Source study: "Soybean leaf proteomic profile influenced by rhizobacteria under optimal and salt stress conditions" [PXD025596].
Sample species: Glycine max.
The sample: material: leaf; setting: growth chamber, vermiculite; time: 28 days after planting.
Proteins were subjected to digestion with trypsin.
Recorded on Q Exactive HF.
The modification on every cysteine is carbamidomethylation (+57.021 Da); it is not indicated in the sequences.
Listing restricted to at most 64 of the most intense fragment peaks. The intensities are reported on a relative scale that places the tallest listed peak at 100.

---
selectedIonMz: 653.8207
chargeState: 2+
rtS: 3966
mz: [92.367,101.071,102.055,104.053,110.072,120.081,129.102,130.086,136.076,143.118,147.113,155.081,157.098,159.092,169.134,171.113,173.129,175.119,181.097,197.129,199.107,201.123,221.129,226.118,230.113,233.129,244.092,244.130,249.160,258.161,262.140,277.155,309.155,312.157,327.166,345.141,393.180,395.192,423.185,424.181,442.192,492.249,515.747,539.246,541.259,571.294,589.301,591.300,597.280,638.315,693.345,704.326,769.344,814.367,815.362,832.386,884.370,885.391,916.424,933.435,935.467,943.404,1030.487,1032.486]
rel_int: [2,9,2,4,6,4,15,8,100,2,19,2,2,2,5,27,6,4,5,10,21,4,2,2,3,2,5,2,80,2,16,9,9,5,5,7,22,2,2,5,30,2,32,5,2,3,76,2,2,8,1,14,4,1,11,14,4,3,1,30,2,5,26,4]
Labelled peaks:
147.113  y1 +K
262.140  y2 +D
393.180  y3 +M
492.249  y4 +V
589.301  y5 +P
704.326  y6 +D
832.386  y7 +Q
933.435  y8 +T
1030.487  y9 +P
515.747  y9^2
597.280  y10^2 +Y
277.155  b2 +LY
129.102  y1-H2O
130.086  y1-NH3
244.130  y2-H2O
571.294  y5-H2O
815.362  y7-NH3
249.160  a2
169.134  int(PV-CO)
171.113  int(PT-CO)
181.097  int(PT-H2O)
197.129  int(PV)
199.107  int(PT)
230.113  int(TQ)
244.092  int(QD)
309.155  int(PTQ-H2O)
312.157  int(DPV)
327.166  int(PTQ)
345.141  int(TQD)
442.192  int(PTQD)
539.246  int(PTQDP)
638.315  int(PTQDPV)
101.071  imm(Q)
104.053  imm(M)
136.076  imm(Y)
Top candidate: LYPTQDPVMDK (confidence 99%)
Monoisotopic mass: 1305.6275 Da | Precursor error: -0.5 ppm | Matched intensity: 89% | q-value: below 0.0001 | Residues whose order the peaks leave open: none